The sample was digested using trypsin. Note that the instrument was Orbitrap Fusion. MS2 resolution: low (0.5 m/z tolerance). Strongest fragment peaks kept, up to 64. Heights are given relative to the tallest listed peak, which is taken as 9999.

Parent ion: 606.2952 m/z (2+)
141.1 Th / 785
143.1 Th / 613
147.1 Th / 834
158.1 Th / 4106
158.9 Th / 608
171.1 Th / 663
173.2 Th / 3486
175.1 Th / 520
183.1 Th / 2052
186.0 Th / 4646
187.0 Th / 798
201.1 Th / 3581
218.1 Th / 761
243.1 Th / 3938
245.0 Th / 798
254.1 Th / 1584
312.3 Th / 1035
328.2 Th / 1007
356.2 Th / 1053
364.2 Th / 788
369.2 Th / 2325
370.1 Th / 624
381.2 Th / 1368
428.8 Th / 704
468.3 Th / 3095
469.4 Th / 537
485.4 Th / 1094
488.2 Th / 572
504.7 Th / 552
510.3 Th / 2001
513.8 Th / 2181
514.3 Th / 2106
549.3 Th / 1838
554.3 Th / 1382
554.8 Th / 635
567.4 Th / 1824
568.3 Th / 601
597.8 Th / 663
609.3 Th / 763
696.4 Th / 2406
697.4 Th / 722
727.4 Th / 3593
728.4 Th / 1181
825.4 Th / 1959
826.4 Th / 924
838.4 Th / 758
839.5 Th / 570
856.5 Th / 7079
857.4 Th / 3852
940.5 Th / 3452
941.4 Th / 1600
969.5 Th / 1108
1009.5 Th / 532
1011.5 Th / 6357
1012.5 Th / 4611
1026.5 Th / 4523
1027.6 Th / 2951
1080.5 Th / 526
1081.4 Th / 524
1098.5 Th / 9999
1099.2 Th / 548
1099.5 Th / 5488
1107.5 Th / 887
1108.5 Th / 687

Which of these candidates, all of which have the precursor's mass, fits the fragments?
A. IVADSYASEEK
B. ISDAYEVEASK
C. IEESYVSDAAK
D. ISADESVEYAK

Candidate D, ISADESVEYAK.

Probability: 99%
Marked peaks: y1 147.1, a2 173.2, b2-18 183.1, b2 201.1, y2 218.1, b3-18 254.1, y3-17 364.2, b4-18 369.2, b4-18 isotope 370.1, y3 381.2, a5 488.2, y4 510.3, y5 609.3, y6 696.4, y6 isotope 697.4, y7 825.4, y7 isotope 826.4, y8 940.5, y8 isotope 941.4, y9 1011.5, y9 isotope 1012.5, y10-18 1080.5, y10 1098.5